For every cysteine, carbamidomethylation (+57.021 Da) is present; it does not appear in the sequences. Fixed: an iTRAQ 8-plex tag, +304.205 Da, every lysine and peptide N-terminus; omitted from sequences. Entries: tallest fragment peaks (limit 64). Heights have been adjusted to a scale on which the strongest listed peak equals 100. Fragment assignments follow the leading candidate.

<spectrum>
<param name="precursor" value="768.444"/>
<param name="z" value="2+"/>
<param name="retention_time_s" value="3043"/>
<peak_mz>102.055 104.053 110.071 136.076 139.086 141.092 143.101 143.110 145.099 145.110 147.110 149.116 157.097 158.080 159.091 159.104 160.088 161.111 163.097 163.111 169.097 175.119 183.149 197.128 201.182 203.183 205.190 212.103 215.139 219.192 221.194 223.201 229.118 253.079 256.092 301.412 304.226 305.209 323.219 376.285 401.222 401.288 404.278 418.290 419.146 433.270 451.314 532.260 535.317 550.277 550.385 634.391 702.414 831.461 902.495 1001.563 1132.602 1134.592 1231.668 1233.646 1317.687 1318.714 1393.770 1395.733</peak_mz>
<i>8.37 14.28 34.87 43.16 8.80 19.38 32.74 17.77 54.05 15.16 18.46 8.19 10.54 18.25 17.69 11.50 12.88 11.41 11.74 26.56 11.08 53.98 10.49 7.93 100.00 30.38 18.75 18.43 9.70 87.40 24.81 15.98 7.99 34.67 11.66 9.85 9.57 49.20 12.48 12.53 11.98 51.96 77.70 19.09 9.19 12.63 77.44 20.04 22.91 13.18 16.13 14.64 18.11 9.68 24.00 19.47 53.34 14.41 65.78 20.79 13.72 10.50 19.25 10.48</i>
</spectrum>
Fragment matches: 175.119 [y1], 401.288 [y3], 702.414 [y6], 831.461 [y7], 902.495 [y8], 1001.563 [y9], 1132.602 [y10], 404.278 [b1], 535.317 [b2], 634.391 [b3], 376.285 [a1], 102.055 [E immonium], 104.053 [M immonium]
Putative peptide: VMVAESVDILR 99%
Mods: only the fixed ones; Backbone bonds with an ion: 7 of 10; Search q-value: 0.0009; Protein match: Succinate--CoA ligase [GDP-forming] subunit beta, mitochondrial (C7M84_020658, A0A423U904); Location: 132-142; Precursor neutral mass: 1534.873 Da; Order not shown by the fragments: S6-D8

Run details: Taxon: Penaeus vannamei. Conditions of this sample: material: hepatopancreas; treatment: white spot syndrome virus infection; time: 12 h post infection. Peptides were produced with trypsin as the protease. Data were collected on Q Exactive HF.